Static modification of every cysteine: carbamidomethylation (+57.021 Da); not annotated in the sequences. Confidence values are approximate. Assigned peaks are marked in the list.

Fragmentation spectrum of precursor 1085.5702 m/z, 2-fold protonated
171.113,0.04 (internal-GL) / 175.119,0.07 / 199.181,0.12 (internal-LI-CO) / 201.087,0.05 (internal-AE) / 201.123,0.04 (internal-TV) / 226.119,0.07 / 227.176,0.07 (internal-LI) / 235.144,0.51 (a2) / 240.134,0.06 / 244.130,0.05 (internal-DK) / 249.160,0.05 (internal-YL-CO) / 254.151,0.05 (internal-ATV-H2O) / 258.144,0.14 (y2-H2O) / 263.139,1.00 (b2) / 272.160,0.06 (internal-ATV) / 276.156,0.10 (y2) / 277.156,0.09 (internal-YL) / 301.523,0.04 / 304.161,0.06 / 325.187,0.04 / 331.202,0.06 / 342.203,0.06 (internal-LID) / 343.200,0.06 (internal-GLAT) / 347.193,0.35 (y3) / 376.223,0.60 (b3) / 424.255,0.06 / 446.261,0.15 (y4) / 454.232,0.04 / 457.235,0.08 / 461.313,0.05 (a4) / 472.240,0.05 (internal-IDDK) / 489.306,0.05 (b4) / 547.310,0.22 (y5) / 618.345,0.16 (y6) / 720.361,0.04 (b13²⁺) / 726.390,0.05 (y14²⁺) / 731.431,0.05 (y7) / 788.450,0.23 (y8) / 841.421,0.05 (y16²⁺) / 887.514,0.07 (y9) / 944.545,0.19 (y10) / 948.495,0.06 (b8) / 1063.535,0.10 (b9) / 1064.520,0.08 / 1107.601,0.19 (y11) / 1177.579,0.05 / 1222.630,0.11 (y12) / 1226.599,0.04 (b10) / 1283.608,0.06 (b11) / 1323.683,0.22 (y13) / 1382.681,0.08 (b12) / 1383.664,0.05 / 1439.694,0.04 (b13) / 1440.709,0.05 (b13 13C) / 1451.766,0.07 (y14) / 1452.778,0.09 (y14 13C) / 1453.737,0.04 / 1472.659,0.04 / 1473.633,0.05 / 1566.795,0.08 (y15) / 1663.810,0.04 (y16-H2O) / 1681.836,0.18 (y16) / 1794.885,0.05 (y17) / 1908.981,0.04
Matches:
1) VYLIDDKTDYGVGLATVAEK: 99%
Modified residues: none
Elemental formula: C98H156N22O33
Calculated monoisotopic mass: 2169.1205 Da
Error: +2.5 ppm
Intensity explained: 87%
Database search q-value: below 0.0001

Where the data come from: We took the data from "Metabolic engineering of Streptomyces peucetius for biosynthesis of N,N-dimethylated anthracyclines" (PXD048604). The sample analysed here came from Streptomyces peucetius subsp. caesius. The proteins underwent trypsin digestion. Mass spectrometer Q Exactive HF, fragmentation HCD.